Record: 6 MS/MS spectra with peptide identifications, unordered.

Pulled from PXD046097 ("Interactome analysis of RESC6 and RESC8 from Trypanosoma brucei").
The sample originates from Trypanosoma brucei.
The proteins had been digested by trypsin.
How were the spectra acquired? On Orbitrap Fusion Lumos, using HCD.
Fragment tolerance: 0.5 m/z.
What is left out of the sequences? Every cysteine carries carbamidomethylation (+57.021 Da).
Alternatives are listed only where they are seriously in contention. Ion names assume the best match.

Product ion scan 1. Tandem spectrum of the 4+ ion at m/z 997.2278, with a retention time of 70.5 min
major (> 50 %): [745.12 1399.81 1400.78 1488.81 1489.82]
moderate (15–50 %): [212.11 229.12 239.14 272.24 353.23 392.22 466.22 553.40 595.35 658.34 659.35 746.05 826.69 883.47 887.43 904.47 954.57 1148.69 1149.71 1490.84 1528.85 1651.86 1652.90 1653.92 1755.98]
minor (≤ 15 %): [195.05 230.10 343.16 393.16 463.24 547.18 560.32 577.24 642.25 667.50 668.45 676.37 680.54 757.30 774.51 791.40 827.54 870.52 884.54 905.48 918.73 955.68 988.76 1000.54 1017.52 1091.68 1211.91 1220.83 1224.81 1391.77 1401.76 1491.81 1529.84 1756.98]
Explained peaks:
| m/z | ion |
|---|---|
| 212.11 | b2-NH3+ |
| 229.12 | b2+ |
| 272.24 | y2+ |
| 392.22 | b3+ |
| 463.24 | b4+ |
| 553.40 | y5+ |
| 560.32 | b5-NH3+ |
| 577.24 | b5+ |
| 658.34 | b6-H2O+ |
| 659.35 | b6-NH3+ |
| 667.50 | y6+ |
| 676.37 | b6+ |
| 745.12 | y14++ |
| 791.40 | b7+ |
| 826.69 | y15++ |
| 870.52 | y24+++ |
| 883.47 | y8+ |
| 884.54 | y8+ isotope |
| 887.43 | b8-NH3+ |
| 904.47 | b8+ |
| 905.48 | b8+ isotope |
| 918.73 | y17++ |
| 954.57 | y9+ |
| 955.68 | y9+ isotope |
| 1000.54 | b9-NH3+ |
| 1017.52 | b9+ |
| 1091.68 | y10+ |
| 1148.69 | y11+ |
| 1149.71 | y11+ isotope |
| 1391.77 | y13+ |
| 1488.81 | y14+ |
| 1489.82 | y14+ isotope |
| 1651.86 | y15+ |
| 1652.90 | y15+ isotope |
Hits: {"NNYANVDIIMQTAVQNSCNAIYPGWGHASENPALPR": "very high"}

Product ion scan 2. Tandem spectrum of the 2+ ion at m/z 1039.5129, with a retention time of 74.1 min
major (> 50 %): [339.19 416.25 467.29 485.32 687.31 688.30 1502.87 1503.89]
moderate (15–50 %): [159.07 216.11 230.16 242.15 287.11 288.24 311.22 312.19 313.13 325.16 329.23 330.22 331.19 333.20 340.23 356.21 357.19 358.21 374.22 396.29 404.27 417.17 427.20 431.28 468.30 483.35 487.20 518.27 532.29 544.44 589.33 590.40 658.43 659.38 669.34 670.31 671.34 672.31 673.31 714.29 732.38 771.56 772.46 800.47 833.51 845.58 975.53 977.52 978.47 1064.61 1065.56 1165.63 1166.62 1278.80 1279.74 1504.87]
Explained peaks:
| m/z | ion |
|---|---|
| 216.11 | b3+ |
| 287.11 | b4+ |
| 356.21 | y3-H2O+ |
| 357.19 | y3-NH3+ |
| 358.21 | b5+ |
| 374.22 | y3+ |
| 427.20 | b6-H2O+ |
| 431.28 | y4+ |
| 544.44 | y5+ |
| 658.43 | y6+ |
| 673.31 | b8+ |
| 771.56 | y7+ |
| 1502.87 | y14+ |
| 1503.89 | y14+ isotope |
Hits: {"SGAAASMPGMMDTVLNLGLNK": "very high"}

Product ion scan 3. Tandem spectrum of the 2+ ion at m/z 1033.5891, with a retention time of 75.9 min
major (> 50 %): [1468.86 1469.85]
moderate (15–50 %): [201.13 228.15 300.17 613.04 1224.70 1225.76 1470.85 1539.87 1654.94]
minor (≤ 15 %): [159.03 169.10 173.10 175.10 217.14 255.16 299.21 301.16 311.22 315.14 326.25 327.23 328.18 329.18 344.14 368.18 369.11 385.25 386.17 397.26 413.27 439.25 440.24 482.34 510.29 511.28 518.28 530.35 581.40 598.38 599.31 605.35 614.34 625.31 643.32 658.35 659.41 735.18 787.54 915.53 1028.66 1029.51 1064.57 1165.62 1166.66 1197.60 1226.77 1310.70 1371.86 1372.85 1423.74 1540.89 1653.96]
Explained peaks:
| m/z | ion |
|---|---|
| 173.10 | a2+ |
| 175.10 | y1+ |
| 201.13 | b2+ |
| 300.17 | b3+ |
| 385.25 | a4+ |
| 413.27 | b4+ |
| 510.29 | b5-NH3+ |
| 530.35 | y4+ |
| 581.40 | b6-NH3+ |
| 598.38 | b6+ |
| 599.31 | b6+ isotope |
| 613.04 | y10++ |
| 658.35 | y5+ |
| 735.18 | y12++ |
| 787.54 | y6+ |
| 915.53 | y7+ |
| 1028.66 | y8+ |
| 1029.51 | y8+ isotope |
| 1224.70 | y10+ |
| 1225.76 | y10+ isotope |
| 1371.86 | y11+ |
| 1372.85 | y11+ isotope |
| 1468.86 | y12+ |
| 1469.85 | y12+ isotope |
| 1539.87 | y13+ |
| 1540.89 | y13+ isotope |
| 1653.96 | y14+ |
| 1654.94 | y14+ isotope |
Hits: {"SLVLNAPFPVLQEQLIER": "very high"}

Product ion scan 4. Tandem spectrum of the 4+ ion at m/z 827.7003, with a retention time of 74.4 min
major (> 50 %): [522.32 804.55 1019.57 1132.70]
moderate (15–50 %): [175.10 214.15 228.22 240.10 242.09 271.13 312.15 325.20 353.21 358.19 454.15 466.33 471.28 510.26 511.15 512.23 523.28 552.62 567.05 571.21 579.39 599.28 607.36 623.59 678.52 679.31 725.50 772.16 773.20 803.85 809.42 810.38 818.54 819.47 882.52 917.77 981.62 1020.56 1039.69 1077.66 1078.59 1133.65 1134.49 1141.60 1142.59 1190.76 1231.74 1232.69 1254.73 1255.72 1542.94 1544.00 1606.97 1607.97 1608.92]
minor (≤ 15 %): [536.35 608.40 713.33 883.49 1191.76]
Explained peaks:
| m/z | ion |
|---|---|
| 175.10 | y1+ |
| 214.15 | a2+ |
| 242.09 | b2+ |
| 312.15 | y2+ |
| 510.26 | b9++ |
| 522.32 | y4+ |
| 523.28 | y4+ isotope |
| 536.35 | y15+++ |
| 567.05 | b10++ |
| 579.39 | a5+ |
| 607.36 | b5+ |
| 608.40 | b5+ isotope |
| 678.52 | y6+ |
| 803.85 | y15++ |
| 882.52 | y8+ |
| 883.49 | y8+ isotope |
| 917.77 | y17++ |
| 981.62 | y9+ |
| 1019.57 | b9+ |
| 1020.56 | b9+ isotope |
| 1132.70 | b10+ |
| 1133.65 | b10+ isotope |
| 1141.60 | y10+ |
| 1142.59 | y10+ isotope |
| 1231.74 | b11+ |
| 1232.69 | b11+ isotope |
| 1254.73 | y11+ |
| 1255.72 | y11+ isotope |
| 1606.97 | y15+ |
| 1607.97 | y15+ isotope |
Hits: {"IQVEHPVSELVSGVNLPAALLCVGM[Oxidation]GVPLHR": "very high"}

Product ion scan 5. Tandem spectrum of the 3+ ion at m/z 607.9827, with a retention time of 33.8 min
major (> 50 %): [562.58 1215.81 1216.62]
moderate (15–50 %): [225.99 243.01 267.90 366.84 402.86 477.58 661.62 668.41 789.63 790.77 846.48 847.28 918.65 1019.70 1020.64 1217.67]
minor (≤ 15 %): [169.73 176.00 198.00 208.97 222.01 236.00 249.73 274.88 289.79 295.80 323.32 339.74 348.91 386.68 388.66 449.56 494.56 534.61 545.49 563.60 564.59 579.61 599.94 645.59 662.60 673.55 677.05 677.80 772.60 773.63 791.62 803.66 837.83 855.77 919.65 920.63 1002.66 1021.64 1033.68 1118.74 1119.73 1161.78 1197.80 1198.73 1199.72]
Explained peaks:
| m/z | ion |
|---|---|
| 323.32 | b3-H2O+ |
| 545.49 | y4-NH3+ |
| 562.58 | y4+ |
| 563.60 | y4+ isotope |
| 661.62 | y5+ |
| 662.60 | y5+ isotope |
| 677.05 | y11++ |
| 772.60 | y6-NH3+ |
| 773.63 | y6-NH3+ isotope |
| 789.63 | y6+ |
| 790.77 | y6+ isotope |
| 803.66 | b7+ |
| 918.65 | y7+ |
| 919.65 | y7+ isotope |
| 1002.66 | y8-NH3+ |
| 1019.70 | y8+ |
| 1020.64 | y8+ isotope |
| 1033.68 | b9+ |
| 1118.74 | y9+ |
| 1119.73 | y9+ isotope |
| 1161.78 | b10+ |
| 1197.80 | y10-H2O+ |
| 1198.73 | y10-NH3+ |
| 1199.72 | y10-NH3+ isotope |
| 1215.81 | y10+ |
| 1216.62 | y10+ isotope |
Hits: {"LQVEHPVTEQVCQVR": "very high"}

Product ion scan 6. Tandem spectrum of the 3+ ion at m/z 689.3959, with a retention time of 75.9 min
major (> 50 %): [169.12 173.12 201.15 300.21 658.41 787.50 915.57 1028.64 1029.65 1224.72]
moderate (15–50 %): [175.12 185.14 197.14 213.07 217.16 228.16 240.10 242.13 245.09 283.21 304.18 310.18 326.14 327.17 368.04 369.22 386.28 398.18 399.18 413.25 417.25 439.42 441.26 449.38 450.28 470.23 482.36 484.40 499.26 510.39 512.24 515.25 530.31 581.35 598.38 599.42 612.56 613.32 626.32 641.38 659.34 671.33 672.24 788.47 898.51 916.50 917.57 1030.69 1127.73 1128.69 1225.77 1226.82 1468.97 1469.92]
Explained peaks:
| m/z | ion |
|---|---|
| 173.12 | a2+ |
| 175.12 | y1+ |
| 201.15 | b2+ |
| 300.21 | b3+ |
| 304.18 | y2+ |
| 413.25 | b4+ |
| 417.25 | y3+ |
| 470.23 | b9++ |
| 510.39 | b5-NH3+ |
| 530.31 | y4+ |
| 581.35 | b6-NH3+ |
| 598.38 | b6+ |
| 599.42 | b6+ isotope |
| 613.32 | y10++ |
| 641.38 | y5-NH3+ |
| 658.41 | y5+ |
| 659.34 | y5+ isotope |
| 787.50 | y6+ |
| 788.47 | y6+ isotope |
| 898.51 | y7-NH3+ |
| 915.57 | y7+ |
| 916.50 | y7+ isotope |
| 1028.64 | y8+ |
| 1029.65 | y8+ isotope |
| 1127.73 | y9+ |
| 1128.69 | y9+ isotope |
| 1224.72 | y10+ |
| 1225.77 | y10+ isotope |
| 1468.97 | y12+ |
| 1469.92 | y12+ isotope |
Hits: {"SLVLNAPFPVLQEQLIER": "very high"}